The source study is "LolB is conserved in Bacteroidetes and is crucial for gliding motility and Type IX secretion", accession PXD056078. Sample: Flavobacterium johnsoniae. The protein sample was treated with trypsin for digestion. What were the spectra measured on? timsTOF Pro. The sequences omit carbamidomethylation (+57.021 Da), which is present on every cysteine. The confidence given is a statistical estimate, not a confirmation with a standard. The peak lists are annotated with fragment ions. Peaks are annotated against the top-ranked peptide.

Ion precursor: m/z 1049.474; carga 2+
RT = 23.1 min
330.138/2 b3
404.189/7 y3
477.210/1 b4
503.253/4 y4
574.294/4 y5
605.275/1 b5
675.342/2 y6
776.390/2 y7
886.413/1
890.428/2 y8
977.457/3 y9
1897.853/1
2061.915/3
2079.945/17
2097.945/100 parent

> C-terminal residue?
Arginine, written R.

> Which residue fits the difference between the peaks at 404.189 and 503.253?
The separation is 99.064, consistent with valine (V) at residue mass 99.068.

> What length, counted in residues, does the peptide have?
19 amino acid residues.

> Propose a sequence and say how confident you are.
SNQFQSSNDLSNTTAVNDR
Confidence: 99%

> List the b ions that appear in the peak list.
b3, b4 and b5.

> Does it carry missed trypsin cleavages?
Missed cleavages: none.

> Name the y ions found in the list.
y3, y4, y5, y6, y7, y8 and y9.